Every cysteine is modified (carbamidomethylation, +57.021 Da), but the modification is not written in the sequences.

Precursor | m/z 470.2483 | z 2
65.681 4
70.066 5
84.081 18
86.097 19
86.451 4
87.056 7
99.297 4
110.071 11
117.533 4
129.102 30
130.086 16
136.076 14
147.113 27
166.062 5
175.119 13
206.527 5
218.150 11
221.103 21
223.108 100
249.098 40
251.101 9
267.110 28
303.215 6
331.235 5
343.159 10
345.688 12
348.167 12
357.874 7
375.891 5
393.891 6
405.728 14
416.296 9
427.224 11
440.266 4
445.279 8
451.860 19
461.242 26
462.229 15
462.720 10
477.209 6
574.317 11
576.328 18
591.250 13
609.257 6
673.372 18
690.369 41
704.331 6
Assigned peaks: 147.113 is y(1) +K, 218.150 is y(2) +A, 331.235 is y(3) +L, 445.279 is y(4) +N, 574.317 is y(5) +E, 405.728 is y(7)++ +HV, 267.110 is b(2) +EH, 609.257 is b(5) +VEN, 129.102 is y(1)-H2O, 130.086 is y(1)-NH3, 249.098 is b(2)-H2O, 348.167 is b(3)-H2O, 477.209 is b(4)-H2O, 591.250 is b(5)-H2O, 704.331 is b(6)-H2O, 461.242 is precursor-H2O++, 343.159 is int. VEN, 84.081 is immonium K-NH3, 86.097 is immonium L/I, 87.056 is immonium N, 110.071 is immonium H
Likeliest peptide: EHVENLAK
Est. probability: 99%
Formula: C40H66N12O14 | Calculated mass: 938.4821 Da | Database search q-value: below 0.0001 | From protein: Aconitate hydratase (BATR1942_07030, A0ABM5LX00) | Location: 67-74 | Precursor neutral mass: 938.482 Da | Order not shown by the fragments: none

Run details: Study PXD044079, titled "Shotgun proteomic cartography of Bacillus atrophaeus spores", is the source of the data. In terms of species, the sample is from Bacillus atrophaeus ATCC 9372. Sample details: strain: ATCC 9372; material: spores; extract: SDS-PAGE single band, trypsin digest. The protease used was trypsin. Analysis was carried out on Q Exactive HF.